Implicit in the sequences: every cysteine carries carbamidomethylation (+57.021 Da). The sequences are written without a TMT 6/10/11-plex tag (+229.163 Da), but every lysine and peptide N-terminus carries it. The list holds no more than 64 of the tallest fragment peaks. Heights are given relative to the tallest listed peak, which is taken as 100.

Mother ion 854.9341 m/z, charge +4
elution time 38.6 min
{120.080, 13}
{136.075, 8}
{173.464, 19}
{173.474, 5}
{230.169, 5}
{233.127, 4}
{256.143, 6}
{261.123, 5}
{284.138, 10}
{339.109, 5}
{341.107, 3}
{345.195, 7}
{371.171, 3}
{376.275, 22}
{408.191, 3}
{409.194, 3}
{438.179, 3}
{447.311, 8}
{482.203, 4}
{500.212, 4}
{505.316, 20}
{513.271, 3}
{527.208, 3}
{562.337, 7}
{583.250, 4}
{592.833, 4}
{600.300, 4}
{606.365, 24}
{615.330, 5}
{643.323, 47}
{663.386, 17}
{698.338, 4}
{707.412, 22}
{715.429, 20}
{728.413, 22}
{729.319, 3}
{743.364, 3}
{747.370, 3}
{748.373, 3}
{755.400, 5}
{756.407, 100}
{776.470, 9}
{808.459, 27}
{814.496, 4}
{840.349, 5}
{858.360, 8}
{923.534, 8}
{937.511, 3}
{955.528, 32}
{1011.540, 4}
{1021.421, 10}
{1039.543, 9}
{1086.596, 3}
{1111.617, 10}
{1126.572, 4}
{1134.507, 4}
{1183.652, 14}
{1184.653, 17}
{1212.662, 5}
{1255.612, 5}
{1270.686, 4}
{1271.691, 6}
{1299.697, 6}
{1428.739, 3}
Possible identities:
  DPSNIPWSETGAEYIVESTGVFTTTEK, probability 99%
PTMs: only the fixed ones
Chemical formula: C147[13C]8H236N32[15N]2O52
Precursor error: -0.1 ppm
Protein match: Glyceraldehyde-3-phosphate dehydrogenase (CTHT_0004880, G0RXZ8)
Position in protein: 80-106
Species: Chaetomium thermophilum
Annotation: 376.275 is y1, 505.316 is y2, 606.365 is y3, 707.412 is y4, 808.459 is y5, 955.528 is y6, 1111.617 is y8, 1212.662 is y9, 1299.697 is y10, 1428.739 is y11, 345.195 is b1, 643.323 is b4, 756.407 is b5, 1039.543 is b7, 1126.572 is b8, 1255.612 is b9, 937.511 is y6-H2O, 755.400 is y12-H2O++, 615.330 is a4, 728.413 is a5, 1011.540 is a7, 256.143 is int. PW-CO, 284.138 is int. PW, 371.171 is int. PWS, 500.212 is int. PWSE, 120.080 is imm. F, 136.075 is imm. Y, 230.169 is intact tag

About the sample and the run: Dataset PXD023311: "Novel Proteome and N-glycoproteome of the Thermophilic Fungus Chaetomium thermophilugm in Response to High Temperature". Sample: Thermochaetoides thermophila. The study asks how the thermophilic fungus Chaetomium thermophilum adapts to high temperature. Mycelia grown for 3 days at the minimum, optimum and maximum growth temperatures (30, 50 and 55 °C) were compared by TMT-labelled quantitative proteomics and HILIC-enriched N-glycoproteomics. Sample details: strain: CGMCC 3.17990; material: mycelium; medium: CCM medium; time: 3 days growth; temperature: 30, 50 and 55 °C mixed in one TMT set; fraction: 16. The digestion used trypsin. Run on Q Exactive Plus, fragmented with HCD.